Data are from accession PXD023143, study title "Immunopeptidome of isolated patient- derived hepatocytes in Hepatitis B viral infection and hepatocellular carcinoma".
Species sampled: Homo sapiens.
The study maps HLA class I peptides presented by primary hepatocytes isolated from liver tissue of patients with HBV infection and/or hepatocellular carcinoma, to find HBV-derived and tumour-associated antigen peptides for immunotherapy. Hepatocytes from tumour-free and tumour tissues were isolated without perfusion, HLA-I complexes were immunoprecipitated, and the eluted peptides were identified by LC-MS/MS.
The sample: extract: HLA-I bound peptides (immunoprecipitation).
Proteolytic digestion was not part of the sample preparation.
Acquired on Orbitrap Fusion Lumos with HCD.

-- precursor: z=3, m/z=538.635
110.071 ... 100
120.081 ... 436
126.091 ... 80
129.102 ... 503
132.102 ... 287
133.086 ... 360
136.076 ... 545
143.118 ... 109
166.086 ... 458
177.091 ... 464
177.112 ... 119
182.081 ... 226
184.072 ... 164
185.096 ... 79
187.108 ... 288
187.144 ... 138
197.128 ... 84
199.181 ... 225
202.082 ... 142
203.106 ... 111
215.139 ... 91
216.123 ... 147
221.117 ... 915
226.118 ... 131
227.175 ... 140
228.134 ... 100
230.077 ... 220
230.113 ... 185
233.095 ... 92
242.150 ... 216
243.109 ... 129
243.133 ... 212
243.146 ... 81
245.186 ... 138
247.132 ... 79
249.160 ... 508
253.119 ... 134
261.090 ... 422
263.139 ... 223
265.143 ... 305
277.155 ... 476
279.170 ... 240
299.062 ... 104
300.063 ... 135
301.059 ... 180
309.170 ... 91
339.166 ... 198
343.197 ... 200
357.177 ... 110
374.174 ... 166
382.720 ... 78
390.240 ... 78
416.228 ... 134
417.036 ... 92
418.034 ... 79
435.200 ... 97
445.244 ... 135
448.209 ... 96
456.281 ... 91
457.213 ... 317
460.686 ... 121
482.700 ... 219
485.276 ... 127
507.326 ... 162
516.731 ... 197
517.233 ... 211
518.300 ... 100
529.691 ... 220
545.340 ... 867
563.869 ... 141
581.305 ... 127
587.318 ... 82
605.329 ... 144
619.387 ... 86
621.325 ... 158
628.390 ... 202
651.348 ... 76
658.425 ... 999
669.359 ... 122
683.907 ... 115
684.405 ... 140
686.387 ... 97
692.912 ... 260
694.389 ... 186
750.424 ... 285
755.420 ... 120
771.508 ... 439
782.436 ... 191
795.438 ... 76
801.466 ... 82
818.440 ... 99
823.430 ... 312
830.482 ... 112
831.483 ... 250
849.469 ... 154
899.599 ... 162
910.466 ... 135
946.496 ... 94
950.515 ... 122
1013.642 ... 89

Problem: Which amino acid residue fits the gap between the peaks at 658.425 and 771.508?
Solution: Peak-to-peak difference 113.083; matches leucine or isoleucine (L/I), residue mass 113.084.

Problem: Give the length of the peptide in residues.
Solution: 14 amino acid residues.

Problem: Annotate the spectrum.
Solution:
y_1 +I 132.102
y_5 545.340
y_6 +L 658.425
y_7 +L 771.508
y_8 +K 899.599
y_9 +N 1013.642
y_9++ 507.326
y_10++ +L 563.869
y_11++ +E 628.390
y_12++ +E 692.912
y_13++ +D 750.424
b_2 +ND 230.077
y_2-H2O 215.139
y_11-H2O++ 619.387
y_12-H2O++ 683.907
a_2 202.082
internal ELN-H2O 339.166
internal ELN 357.177
y_12-H2O++ 13C 684.405

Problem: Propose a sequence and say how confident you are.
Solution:
1. NDEELNKLLGRVTI	99%

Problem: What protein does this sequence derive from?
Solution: Histone H2A type 1-B/E (H2AC4, P04908), residues 90 to 103 (not unique: other genes encoding it, 2).

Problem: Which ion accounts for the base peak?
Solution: m/z 658.425 is y_6: the last 6 residues (LGRVTI), charge 1+.

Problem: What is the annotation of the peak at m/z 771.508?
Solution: The m/z 771.508 peak is y_7, meaning the last 7 residues (LLGRVTI), charge 1+.